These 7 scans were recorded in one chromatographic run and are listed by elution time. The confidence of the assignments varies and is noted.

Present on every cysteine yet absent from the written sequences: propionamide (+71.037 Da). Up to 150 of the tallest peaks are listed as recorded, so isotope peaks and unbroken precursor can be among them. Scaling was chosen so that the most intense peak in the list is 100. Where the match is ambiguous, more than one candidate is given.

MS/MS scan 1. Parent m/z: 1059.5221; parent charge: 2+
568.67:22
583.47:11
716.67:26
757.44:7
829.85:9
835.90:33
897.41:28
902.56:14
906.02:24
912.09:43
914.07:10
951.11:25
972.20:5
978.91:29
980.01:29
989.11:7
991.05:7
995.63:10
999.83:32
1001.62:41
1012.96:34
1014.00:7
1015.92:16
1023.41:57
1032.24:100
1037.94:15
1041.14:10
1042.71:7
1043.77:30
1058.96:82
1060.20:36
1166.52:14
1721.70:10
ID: no confident match

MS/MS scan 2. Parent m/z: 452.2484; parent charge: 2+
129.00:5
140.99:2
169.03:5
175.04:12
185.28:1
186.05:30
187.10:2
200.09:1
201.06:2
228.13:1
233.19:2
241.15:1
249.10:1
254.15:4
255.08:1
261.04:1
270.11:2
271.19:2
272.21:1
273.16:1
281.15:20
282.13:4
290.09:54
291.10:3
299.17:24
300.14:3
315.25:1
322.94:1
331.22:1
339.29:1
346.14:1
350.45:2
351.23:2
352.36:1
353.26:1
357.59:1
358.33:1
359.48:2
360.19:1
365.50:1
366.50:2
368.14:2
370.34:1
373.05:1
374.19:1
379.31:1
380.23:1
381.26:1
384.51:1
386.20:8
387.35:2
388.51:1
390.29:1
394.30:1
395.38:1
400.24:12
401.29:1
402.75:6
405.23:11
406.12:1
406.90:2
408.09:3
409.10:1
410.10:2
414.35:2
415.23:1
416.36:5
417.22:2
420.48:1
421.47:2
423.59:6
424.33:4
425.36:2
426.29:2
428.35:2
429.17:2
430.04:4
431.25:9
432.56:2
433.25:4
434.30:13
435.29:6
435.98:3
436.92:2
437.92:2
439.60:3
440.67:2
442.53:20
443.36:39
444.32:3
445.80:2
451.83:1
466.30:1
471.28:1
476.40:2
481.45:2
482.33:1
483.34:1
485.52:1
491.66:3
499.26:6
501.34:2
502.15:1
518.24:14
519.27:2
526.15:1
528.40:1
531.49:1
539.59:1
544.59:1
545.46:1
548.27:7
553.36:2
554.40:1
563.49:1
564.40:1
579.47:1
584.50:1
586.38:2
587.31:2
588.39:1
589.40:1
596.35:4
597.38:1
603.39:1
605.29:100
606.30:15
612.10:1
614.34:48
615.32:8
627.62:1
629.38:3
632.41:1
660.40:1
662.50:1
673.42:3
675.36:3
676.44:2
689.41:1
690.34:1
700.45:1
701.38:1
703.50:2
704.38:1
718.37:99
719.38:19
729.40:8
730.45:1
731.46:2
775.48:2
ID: KEKLDDR
Reliability: 0.25
Also possible: KEKDLDR (confidence 0.10); ISAVKDDR (confidence 0.05); other (confidence 0.60)
Fragment assignments, assuming the first:
y1: 175.04
y2: 290.09
y3: 405.23
y4: 518.24
b3: 386.20
b4: 499.26
b5: 614.34
b6: 729.40
y5-NH3: 629.38
b3-H2O: 368.14
b5-H2O: 596.35
parent-H2O²⁺: 443.36
b3 iso1: 387.35
y3 iso1: 406.12
y4 iso1: 519.27
b5-H2O iso1: 597.38
b5 iso1: 615.32
b6 iso1: 730.45

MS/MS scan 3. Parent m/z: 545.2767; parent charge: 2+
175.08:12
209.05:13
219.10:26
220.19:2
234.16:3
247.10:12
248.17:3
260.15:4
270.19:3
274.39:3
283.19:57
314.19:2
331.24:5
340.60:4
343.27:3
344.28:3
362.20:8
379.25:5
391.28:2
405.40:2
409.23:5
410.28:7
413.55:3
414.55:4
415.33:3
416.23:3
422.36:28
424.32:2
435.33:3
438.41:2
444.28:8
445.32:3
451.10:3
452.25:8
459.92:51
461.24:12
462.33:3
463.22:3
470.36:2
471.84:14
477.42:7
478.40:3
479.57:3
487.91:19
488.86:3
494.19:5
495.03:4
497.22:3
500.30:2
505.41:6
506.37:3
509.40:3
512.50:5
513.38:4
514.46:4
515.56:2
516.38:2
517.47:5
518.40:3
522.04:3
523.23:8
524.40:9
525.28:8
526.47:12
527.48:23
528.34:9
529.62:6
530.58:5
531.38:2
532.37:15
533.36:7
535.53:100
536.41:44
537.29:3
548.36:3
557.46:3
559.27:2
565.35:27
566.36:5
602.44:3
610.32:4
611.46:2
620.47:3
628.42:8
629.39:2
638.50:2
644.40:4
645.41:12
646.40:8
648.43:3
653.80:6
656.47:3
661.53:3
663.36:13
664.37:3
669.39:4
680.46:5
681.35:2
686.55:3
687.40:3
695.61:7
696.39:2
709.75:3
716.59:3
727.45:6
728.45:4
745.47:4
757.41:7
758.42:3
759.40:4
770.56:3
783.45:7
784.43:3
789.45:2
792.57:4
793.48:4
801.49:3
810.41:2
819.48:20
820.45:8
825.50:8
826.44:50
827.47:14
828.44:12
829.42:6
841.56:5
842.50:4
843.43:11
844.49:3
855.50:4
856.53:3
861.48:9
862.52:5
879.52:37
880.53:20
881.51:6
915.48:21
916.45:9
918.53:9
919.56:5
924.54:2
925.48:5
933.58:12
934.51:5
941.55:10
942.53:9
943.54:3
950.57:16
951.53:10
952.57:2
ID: FVYDAYRR
Reliability: 0.98
Precursor error: -1.4 ppm
Fragment assignments:
y1: 175.08
y2: 331.24
y3: 494.19
y4: 565.35
y4²⁺: 283.19
y6: 843.43
y6²⁺: 422.36
y7²⁺: 471.84
b2: 247.10
b3: 410.28
b6: 759.40
b7: 915.48
y5-NH3: 663.36
y6-H2O: 825.50
a2: 219.10
y4 iso1: 566.36
y5-NH3 iso1: 664.37
y6 iso1: 844.49
b7 iso1: 916.45

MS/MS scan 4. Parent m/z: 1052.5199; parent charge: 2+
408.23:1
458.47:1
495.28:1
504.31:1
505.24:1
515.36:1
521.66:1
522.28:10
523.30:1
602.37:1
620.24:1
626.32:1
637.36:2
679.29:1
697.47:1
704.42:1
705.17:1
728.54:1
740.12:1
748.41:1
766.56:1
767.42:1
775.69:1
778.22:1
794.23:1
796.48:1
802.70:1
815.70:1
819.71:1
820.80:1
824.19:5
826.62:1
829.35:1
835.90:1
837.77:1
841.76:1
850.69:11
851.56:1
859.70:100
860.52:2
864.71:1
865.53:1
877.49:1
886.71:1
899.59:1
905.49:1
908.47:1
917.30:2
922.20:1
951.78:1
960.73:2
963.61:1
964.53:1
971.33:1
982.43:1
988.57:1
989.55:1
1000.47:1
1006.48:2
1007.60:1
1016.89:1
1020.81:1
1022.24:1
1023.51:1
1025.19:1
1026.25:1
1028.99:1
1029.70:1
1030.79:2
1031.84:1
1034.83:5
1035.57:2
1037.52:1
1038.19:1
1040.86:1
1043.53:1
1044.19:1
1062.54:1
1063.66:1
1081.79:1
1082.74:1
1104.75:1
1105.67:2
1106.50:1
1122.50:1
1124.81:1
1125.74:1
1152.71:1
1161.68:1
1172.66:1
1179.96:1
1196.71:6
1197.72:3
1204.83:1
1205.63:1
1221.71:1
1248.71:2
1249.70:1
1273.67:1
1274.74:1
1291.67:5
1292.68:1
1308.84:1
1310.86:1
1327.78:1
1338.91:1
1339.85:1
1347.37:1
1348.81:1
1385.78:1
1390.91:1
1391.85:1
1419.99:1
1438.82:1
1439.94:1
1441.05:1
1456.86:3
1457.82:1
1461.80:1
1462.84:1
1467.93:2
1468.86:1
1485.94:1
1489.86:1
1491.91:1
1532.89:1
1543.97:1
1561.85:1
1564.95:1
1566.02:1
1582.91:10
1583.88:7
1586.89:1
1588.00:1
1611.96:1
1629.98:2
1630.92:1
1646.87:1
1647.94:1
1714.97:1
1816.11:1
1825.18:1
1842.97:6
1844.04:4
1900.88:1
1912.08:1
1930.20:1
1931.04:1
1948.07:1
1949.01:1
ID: unassigned

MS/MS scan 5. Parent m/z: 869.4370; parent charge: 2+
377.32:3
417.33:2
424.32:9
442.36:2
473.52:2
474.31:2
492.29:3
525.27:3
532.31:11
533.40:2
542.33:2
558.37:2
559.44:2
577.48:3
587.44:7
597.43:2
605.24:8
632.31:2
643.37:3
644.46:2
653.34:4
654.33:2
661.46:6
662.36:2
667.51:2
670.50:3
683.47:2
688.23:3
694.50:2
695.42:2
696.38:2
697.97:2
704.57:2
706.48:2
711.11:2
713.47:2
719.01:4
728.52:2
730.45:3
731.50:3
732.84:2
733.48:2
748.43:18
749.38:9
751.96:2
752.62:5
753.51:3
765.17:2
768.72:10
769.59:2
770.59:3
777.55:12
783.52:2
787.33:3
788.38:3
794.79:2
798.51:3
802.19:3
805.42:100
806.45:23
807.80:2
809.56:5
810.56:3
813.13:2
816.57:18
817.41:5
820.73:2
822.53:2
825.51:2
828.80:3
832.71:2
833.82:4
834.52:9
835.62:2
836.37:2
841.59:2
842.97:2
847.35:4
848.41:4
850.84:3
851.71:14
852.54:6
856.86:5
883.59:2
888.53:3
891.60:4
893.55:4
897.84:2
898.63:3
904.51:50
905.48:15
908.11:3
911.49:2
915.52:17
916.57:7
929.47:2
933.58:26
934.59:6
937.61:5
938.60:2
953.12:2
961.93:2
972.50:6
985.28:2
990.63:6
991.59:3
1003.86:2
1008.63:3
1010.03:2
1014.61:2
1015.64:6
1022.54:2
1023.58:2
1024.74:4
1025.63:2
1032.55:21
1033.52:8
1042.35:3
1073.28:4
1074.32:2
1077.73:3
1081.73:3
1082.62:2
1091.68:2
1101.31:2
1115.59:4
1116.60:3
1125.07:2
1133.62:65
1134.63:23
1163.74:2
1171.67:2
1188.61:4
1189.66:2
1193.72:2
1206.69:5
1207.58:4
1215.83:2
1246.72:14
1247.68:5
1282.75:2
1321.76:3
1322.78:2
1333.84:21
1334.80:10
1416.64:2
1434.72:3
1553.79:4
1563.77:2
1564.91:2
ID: not identified

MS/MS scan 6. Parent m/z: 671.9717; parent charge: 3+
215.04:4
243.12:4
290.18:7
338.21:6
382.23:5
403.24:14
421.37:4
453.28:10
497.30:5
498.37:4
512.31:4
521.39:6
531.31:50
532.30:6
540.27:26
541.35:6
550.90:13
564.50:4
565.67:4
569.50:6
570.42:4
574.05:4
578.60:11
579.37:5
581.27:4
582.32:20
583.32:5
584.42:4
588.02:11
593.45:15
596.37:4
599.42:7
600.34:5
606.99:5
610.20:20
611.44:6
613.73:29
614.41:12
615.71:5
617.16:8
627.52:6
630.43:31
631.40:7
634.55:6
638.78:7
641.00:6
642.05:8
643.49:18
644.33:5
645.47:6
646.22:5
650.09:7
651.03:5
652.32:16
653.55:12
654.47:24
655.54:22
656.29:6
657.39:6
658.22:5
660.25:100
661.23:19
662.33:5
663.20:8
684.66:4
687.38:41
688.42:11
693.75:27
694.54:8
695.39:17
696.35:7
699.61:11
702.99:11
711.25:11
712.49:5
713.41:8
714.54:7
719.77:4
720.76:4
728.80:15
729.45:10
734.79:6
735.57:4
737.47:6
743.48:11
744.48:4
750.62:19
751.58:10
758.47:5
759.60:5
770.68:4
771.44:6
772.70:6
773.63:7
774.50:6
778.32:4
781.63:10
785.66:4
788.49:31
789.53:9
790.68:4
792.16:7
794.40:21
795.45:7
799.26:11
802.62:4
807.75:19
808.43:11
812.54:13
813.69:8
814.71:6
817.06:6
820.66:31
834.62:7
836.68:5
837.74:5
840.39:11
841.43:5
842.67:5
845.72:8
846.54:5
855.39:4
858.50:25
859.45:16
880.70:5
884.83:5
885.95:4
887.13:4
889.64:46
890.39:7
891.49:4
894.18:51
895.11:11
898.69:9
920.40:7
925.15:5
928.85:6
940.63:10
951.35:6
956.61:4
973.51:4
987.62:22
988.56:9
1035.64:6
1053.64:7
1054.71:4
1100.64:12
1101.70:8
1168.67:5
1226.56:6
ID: no reliable match

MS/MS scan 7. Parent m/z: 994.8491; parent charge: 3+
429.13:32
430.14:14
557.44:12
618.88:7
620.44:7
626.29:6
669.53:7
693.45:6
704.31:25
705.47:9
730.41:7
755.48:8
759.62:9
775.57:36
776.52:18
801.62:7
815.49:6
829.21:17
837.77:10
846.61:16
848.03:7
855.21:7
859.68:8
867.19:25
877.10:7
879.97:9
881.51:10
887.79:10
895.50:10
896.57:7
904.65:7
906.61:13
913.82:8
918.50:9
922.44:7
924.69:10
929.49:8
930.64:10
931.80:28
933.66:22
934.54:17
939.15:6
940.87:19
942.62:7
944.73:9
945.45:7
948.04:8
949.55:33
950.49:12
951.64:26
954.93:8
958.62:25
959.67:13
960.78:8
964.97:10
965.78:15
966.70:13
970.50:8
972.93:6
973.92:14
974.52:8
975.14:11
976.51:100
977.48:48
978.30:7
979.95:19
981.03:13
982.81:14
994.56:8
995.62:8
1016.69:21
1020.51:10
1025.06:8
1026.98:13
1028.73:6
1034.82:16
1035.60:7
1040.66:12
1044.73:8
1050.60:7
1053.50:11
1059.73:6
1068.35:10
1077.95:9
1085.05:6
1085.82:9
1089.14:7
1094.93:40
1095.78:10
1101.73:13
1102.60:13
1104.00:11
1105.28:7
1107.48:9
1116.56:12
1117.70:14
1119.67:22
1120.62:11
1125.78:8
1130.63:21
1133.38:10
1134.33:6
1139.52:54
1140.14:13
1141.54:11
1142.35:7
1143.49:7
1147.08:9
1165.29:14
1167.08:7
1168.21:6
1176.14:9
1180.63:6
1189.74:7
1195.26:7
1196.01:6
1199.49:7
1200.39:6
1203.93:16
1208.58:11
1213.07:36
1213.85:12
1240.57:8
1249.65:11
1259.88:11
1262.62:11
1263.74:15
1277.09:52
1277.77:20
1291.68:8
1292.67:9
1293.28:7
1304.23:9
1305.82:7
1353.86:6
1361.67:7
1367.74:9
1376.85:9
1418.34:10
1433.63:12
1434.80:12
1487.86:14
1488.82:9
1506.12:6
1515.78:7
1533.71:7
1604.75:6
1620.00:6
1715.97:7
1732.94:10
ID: unidentified

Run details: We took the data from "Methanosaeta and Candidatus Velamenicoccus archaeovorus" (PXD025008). Experimental condition: run type: fraction series; organism: Methanosaeta and Candidatus Velamenicoccus archaeovorus (enrichment culture); material: cells; medium: methanogenic medium with limonene as carbon source; extract: 10 000 S pellet (10kS cells); fraction: gel slice 04. Digestion was done with trypsin. Fragmentation: CID; instrument: LTQ Orbitrap Velos. Fragments were measured at unit resolution, so match them within 0.5 m/z.